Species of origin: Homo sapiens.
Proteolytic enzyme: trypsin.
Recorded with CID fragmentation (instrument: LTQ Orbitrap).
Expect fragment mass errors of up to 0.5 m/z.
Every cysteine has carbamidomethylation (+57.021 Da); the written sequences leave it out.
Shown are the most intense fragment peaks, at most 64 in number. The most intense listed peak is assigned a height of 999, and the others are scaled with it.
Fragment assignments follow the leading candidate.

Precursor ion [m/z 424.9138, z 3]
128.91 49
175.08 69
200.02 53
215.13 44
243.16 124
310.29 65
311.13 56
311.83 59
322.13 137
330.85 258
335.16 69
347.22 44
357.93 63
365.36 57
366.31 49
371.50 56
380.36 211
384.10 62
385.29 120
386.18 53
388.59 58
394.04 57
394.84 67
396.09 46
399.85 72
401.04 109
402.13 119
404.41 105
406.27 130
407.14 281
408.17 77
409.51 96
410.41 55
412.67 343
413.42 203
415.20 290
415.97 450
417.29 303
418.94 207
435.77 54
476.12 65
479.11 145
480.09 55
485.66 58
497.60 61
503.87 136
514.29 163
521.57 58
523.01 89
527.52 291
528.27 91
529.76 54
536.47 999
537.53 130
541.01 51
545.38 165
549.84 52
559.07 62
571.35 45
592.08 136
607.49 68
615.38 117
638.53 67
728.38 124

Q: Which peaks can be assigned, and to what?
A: 175.08 = y1+ +R, 417.29 = y3+ +LE, 545.38 = y4+ +K, 380.36 = y6++ +TL, 385.29 = b3+ +RVE, 514.29 = b4+ +E, 615.38 = b5+ +T, 728.38 = b6+ +L, 418.94 = precursor-H2O+++

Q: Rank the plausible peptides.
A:
#1 RVEETLKLER | almost certain, 99%

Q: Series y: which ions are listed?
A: y1, y3, y4 and y6.